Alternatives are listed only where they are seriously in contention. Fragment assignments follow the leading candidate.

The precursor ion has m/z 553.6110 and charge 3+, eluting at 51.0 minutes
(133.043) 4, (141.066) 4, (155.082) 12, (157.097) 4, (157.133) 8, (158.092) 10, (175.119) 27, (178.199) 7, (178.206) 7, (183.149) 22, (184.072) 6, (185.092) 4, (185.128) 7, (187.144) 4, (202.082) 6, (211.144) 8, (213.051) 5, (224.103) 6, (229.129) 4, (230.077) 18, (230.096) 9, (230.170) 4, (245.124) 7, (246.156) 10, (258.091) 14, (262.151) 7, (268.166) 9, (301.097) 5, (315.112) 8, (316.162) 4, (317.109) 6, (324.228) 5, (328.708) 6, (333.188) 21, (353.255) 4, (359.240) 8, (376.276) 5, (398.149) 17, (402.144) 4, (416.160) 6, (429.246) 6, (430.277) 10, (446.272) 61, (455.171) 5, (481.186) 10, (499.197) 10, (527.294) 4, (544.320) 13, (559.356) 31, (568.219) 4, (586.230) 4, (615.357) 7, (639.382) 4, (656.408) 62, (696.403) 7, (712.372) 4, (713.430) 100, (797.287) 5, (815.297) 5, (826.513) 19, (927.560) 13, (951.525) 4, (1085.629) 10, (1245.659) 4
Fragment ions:
* 175.119 = y1
* 262.151 = y2
* 333.188 = y3
* 446.272 = y4
* 559.356 = y5
* 656.408 = y6
* 328.708 = y6^2+
* 713.430 = y7
* 826.513 = y8
* 927.560 = y9
* 1085.629 = y11
* 1245.659 = y12
* 230.077 = b2
* 317.109 = b3
* 158.092 = y1-NH3
* 245.124 = y2-NH3
* 316.162 = y3-NH3
* 429.246 = y4-NH3
* 639.382 = y6-NH3
* 696.403 = y7-NH3
* 213.051 = b2-NH3
* 815.297 = b8-H2O
* 202.082 = a2
* 155.082 = int GP
* 157.097 = int SP-CO
* 157.133 = int LA-CO
* 183.149 = int PI-CO
* 185.092 = int SP
* 185.128 = int LA
* 211.144 = int PI
* 230.096 = int PC[Carbamidomethyl]-CO
* 258.091 = int PC[Carbamidomethyl]
* 268.166 = int IGP
* 315.112 = int PC[Carbamidomethyl]G
* 324.228 = int PIL
* 402.144 = int SPC[Carbamidomethyl]G
* 416.160 = int PC[Carbamidomethyl]GT
* 133.043 = imm C(cam)
ID: NDSPC[Carbamidomethyl]GTTIGPILASR
Estimated confidence: confident
Modified residues: carbamidomethylation on C5
Precursor error: +1.1 ppm
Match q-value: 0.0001
Order taken from the database: N1-D2, G6-T7

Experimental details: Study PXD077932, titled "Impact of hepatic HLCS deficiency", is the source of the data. The origin of the sample is Mus musculus. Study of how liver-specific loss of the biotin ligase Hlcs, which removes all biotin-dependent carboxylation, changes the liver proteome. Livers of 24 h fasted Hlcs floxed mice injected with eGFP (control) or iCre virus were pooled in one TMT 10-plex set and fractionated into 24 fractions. Conditions of this sample: run type: fraction series; material: liver; genotype: Hlcs floxed; time: 24 h fasted; tmt mix: eGFP-injected control and iCre-injected Hlcs liver knockout; fraction: 7. Enzyme used for proteolysis: trypsin. Run on Orbitrap Fusion Lumos, fragmented with HCD.